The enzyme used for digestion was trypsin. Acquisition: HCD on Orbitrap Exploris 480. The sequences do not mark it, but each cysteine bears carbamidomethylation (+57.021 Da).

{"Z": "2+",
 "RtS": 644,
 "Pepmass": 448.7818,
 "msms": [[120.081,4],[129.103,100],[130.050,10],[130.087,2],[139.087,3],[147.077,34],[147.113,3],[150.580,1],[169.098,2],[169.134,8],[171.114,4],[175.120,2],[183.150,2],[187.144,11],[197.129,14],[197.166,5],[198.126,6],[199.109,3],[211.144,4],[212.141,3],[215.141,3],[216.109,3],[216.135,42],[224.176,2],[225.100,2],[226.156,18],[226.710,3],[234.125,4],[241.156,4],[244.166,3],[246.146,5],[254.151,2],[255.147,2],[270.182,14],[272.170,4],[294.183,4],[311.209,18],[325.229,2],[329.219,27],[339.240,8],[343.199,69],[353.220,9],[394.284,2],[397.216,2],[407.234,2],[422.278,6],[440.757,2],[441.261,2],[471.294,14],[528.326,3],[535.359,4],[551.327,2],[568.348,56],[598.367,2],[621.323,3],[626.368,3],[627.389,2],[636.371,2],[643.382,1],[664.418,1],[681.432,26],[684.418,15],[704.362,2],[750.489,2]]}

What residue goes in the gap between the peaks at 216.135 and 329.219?
The separation is 113.084, consistent with leucine or isoleucine (L/I) at residue mass 113.084.

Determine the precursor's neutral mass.
Applying (m/z − 1.00728) × 2 yields 895.549 Da.

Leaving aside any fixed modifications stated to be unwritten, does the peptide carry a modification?
The answer is no.

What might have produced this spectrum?
SKLPKPVQ
Chance of being right: 99%
Lower-ranked matches: none

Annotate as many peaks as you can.
343.199: y3
568.348: y5
216.135: b2
147.077: y1
329.219: b3
681.432: y6
311.209: b3-H2O
226.156: int. PK
197.129: int. PV
471.294: y4
130.050: y1-NH3
339.240: int. KLP
169.134: int. PV-CO
422.278: int. PKPV
198.126: b2-H2O
246.146: y2
211.144: int. LP
199.109: b2-NH3
183.150: int. LP-CO
750.489: b7

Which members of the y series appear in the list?
y1, y2, y3, y4, y5 and y6.

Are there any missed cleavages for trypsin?
Number missed: 1, directly after K2.